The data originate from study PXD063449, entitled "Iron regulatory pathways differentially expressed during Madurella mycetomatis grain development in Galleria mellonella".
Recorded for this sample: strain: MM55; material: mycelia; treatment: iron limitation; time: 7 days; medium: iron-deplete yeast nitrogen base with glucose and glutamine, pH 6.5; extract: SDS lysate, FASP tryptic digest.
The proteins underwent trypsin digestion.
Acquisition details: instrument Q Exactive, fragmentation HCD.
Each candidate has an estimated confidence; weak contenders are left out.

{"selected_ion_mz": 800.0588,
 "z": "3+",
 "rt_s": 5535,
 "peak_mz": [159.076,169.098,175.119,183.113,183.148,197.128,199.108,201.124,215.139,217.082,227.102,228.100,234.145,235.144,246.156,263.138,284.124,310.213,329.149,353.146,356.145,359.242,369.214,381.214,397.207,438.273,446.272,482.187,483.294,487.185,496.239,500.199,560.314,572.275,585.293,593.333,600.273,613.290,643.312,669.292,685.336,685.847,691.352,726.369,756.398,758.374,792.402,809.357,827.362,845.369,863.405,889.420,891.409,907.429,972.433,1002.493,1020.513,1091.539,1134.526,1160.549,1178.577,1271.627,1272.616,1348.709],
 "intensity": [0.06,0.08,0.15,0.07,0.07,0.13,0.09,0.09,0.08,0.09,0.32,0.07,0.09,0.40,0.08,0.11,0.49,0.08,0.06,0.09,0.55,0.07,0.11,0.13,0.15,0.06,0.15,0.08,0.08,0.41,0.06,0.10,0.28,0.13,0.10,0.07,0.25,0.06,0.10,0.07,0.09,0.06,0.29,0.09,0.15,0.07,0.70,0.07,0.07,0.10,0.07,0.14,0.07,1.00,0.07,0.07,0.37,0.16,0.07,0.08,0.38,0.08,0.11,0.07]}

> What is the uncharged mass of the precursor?
Neutral mass = 3 × (m/z − 1.00728) = 2397.155 Da.

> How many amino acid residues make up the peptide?
Residue count: 22.

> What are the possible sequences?
VYPEEMISTGISAIDTMNSIAR
Est. probability: 99%

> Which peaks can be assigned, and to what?
907.43 (y8); 792.40 (y7); 356.15 (internal-PEE); 487.19 (internal-PEEM); 235.14 (a2); 1178.58 (y11); 1020.51 (y9); 227.10 (internal-PE); 691.35 (y6); 560.31 (y5); 600.27 (b5-H2O); 1091.54 (y10); 175.12 (y1); 446.27 (y4); 889.42 (y8-H2O); 263.14 (b2); 199.11 (internal-PE-CO); 217.08 (internal-DT); 201.12 (internal-IS); 246.16 (y2); 359.24 (y3); 183.11 (internal-IS-H2O); 1002.49 (y9-H2O); 159.08 (internal-TG)

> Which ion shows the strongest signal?
m/z 907.429, ion y8, the last 8 residues (DTMNSIAR), charge 1+.